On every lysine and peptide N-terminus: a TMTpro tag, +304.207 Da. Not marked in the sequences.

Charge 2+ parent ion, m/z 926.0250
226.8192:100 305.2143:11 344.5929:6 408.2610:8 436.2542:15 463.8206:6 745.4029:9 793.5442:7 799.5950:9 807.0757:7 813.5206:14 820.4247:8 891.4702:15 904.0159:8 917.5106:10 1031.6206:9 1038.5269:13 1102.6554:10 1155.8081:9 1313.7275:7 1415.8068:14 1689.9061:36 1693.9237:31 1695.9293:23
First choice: MNQAAAFPLIITTR, 90%
Modifications: only the fixed ones; Elemental formula: C77[13C]7H140N20[15N]2O22S; Calculated mass: 1850.0409 Da; Precursor error: -2.9 ppm; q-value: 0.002; Protein: Uncharacterized protein (Bd3599, Q6MHF0); Protein positions: 76-89; Neutral mass: 1850.035 Da
What each peak is:
226.8192 100 unassigned
305.2143 11 intact tag
344.5929 6 unassigned
408.2610 8 a1
436.2542 15 b1
463.8206 6 unassigned
745.4029 9 unassigned
793.5442 7 unassigned
799.5950 9 unassigned
807.0757 7 unassigned
813.5206 14 y7
820.4247 8 b5
891.4702 15 b6
904.0159 8 unassigned
917.5106 10 prec-NH3 2+
1031.6206 9 y9
1038.5269 13 b7
1102.6554 10 y10
1155.8081 9 unassigned
1313.7275 7 unassigned
1415.8068 14 y13
1689.9061 36 unassigned
1693.9237 31 unassigned
1695.9293 23 unassigned

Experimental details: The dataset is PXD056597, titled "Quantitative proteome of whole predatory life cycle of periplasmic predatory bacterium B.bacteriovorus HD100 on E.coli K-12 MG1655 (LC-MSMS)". The biological source of the sample is Bdellovibrio bacteriovorus HD100. Sample details: strain: HD100 and K-12 MG1655; material: cell pellet; genotype: wild type; medium: Ca/HEPES buffer. Protease for the digest: trypsin. Spectra were acquired on Orbitrap Fusion Lumos.